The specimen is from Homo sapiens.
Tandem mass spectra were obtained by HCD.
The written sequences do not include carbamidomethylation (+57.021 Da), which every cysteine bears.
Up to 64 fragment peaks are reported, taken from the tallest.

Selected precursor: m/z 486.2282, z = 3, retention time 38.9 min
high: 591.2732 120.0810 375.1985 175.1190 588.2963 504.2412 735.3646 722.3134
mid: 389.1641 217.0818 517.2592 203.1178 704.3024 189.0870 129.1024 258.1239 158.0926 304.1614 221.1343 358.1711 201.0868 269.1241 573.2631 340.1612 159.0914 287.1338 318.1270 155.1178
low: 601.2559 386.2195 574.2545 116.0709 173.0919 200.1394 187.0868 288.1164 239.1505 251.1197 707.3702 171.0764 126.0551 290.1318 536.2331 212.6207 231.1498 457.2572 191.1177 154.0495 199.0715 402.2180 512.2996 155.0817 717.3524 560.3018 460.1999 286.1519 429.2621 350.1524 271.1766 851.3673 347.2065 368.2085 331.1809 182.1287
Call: KAWMAFMSEAER [99%]
Mods: none
Elemental formula: C64H97N17O18S2
Monoisotopic mass: 1455.6639 Da
Bonds covered: 10 of 11
Protein: Protein kinase C and casein kinase substrate in neurons protein 2 (PACSIN2, Q9UNF0)
Location: 81-92
Measured neutral mass: 1455.663 Da
Residues the ladder does not order: K1-A2
Labelled peaks:
  120.0810 F immonium
  158.0926 y1-17
  159.0914 W immonium
  173.0919 internal-EA-28
  175.1190 y1
  182.1287 b2-18
  189.0870 internal-SE-28
  199.0715 internal-SE-18
  200.1394 b2
  201.0868 internal-EA
  217.0818 internal-SE
  258.1239 internal-AW
  286.1519 y2-18
  287.1338 y2-17
  288.1164 internal-SEA
  290.1318 internal-WM-28
  304.1614 y2
  318.1270 internal-WM
  350.1524 internal-MAF
  358.1711 y3-17
  368.2085 b3-18
  375.1985 y3
  386.2195 b3
  389.1641 internal-AWM
  460.1999 internal-AWMA
  504.2412 y4
  517.2592 b4
  536.2331 y9^2
  560.3018 a5
  573.2631 y5-18
  588.2963 b5
  591.2732 y5
  704.3024 y6-18
  707.3702 a6
  717.3524 b6-18
  722.3134 y6
  735.3646 b6
  851.3673 y7-18